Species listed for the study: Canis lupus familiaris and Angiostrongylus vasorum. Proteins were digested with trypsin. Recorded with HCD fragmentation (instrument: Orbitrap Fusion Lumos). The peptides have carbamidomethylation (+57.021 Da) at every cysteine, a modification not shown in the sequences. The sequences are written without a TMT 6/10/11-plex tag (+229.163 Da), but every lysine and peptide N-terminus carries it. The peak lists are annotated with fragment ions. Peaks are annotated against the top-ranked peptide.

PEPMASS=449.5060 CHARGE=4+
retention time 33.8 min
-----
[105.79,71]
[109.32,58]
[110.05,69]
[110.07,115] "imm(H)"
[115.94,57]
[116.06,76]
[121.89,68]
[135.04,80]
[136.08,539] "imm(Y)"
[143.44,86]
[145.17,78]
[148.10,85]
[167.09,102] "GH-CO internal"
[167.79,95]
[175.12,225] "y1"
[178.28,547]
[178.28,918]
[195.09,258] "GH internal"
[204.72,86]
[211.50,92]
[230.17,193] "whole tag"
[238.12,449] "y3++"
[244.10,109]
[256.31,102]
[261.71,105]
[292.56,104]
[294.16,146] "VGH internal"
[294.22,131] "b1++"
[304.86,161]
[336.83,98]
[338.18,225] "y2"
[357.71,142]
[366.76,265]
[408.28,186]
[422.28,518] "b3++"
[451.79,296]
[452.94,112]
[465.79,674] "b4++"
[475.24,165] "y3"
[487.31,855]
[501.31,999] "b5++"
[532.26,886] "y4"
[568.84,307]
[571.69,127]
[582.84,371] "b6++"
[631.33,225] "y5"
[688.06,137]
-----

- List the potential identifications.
  KQQSAYVGHYR - 99%

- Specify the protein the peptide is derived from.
  Ceruloplasmin (CP, A0A8C0S5L9, Canis lupus), residues 719 to 729 (shared; other genes: 1).

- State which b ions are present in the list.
  b1, b3, b4, b5 and b6.

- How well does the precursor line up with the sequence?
  Theoretical m/z = 449.5058, thus error = +0.4 ppm.